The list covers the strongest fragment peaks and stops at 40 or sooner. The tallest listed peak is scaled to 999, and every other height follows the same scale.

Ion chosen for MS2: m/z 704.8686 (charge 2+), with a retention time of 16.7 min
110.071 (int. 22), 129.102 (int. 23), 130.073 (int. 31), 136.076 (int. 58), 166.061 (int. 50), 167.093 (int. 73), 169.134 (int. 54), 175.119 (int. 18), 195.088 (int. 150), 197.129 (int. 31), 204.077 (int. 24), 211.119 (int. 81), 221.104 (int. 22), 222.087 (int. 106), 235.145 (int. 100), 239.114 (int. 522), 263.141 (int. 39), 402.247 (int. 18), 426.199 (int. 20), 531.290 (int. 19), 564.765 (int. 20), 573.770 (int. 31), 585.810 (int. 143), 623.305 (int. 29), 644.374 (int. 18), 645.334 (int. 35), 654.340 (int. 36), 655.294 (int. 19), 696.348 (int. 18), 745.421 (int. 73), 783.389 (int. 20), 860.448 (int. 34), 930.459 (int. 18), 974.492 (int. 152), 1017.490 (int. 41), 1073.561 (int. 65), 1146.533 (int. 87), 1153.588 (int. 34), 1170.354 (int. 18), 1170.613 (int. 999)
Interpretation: THPVNDTIENLR (99%)
PTMs: none; Precursor error: +8.5 ppm; Bond coverage: 10 of 11; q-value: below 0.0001; Protein match: O-phosphoserine--tRNA(Cys) ligase (sepS, Q6LZE1); Taxon: Methanococcus maripaludis; Residues whose order the peaks leave open: N10-L11
Matched peaks:
110.071 (int. 22) "H immonium", 129.102 (int. 23) "unknown", 130.073 (int. 31) "unknown", 136.076 (int. 58) "unknown", 166.061 (int. 50) "unknown", 167.093 (int. 73) "unknown", 169.134 (int. 54) "int PV-CO", 175.119 (int. 18) "y1+", 195.088 (int. 150) "unknown", 197.129 (int. 31) "int PV", 204.077 (int. 24) "unknown", 211.119 (int. 81) "a2+", 221.104 (int. 22) "b2-H2O+", 222.087 (int. 106) "unknown", 235.145 (int. 100) "unknown", 239.114 (int. 522) "b2+", 263.141 (int. 39) "unknown", 402.247 (int. 18) "y3+", 426.199 (int. 20) "int PVND", 531.290 (int. 19) "y4+", 564.765 (int. 20) "unknown", 573.770 (int. 31) "unknown", 585.810 (int. 143) "y10++", 623.305 (int. 29) "unknown", 644.374 (int. 18) "y5+", 645.334 (int. 35) "y11-H2O++", 654.340 (int. 36) "y11++", 655.294 (int. 19) "unknown", 696.348 (int. 18) "prec-NH3++", 745.421 (int. 73) "y6+", 783.389 (int. 20) "unknown", 860.448 (int. 34) "y7+", 930.459 (int. 18) "unknown", 974.492 (int. 152) "y8+", 1017.490 (int. 41) "unknown", 1073.561 (int. 65) "y9+", 1146.533 (int. 87) "unknown", 1153.588 (int. 34) "y10-NH3+", 1170.354 (int. 18) "unknown", 1170.613 (int. 999) "y10+"
Looks chimeric with: YVESFKEYSEK [z=2] - b2+ 263.141, y5+ 655.294, y6+ 783.389, y7+ 930.459, y8+ 1017.490, y9+ 1146.533

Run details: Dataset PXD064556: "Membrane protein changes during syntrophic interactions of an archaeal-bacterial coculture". Species listed for the study: Nitratidesulfovibrio vulgaris str. Hildenborough and Methanococcus maripaludis S2. Conditions of this sample: treatment: monoculture; material: whole cells; medium: CCMA medium, anaerobic, 37 °C; time: stationary phase. The proteins had been digested by trypsin. Measured on Orbitrap Exploris 480 (HCD).